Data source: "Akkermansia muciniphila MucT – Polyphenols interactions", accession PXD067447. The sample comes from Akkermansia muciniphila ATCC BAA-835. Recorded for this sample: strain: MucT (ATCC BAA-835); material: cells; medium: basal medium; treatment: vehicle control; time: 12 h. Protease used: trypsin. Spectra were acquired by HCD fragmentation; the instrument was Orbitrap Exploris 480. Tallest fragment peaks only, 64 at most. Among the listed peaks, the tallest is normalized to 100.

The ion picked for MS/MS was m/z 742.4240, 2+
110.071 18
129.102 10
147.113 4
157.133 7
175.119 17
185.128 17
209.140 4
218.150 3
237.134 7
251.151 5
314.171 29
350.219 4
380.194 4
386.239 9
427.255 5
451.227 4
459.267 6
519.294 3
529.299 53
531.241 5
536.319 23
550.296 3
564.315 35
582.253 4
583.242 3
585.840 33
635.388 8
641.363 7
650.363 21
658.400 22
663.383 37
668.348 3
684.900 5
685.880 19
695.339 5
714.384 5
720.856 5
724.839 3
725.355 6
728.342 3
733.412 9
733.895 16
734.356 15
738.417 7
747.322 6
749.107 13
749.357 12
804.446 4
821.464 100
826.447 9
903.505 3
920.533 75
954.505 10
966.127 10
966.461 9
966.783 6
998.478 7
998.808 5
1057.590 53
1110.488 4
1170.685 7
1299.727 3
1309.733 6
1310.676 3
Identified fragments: {"175.12": "y1", "459.27": "y4", "658.40": "y6", "821.46": "y7", "920.53": "y8", "1057.59": "y9", "529.30": "y9++", "1170.69": "y10", "585.84": "y10++", "1299.73": "y11", "650.36": "y11++", "685.88": "y12++", "185.13": "b2", "314.17": "b3", "427.26": "b4", "564.32": "b5", "663.38": "b6", "826.45": "b7", "1309.73": "b12", "903.51": "y8-NH3", "157.13": "a2", "536.32": "a5", "635.39": "a6", "733.41": "prec-H2O++", "209.14": "int HV-CO", "237.13": "int HV", "251.15": "int LH", "350.22": "int LHV", "380.19": "int ELH", "451.23": "int AELH", "110.07": "imm(H)"}
Proposed peptide: LAELHVYKANAVR (confidence 99%)
PTMs: none
Calculated mass: 1482.8307 Da
Mass error: +1.9 ppm
Share of listed intensity explained: 75%
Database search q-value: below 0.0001
Neutral mass: 1482.833 Da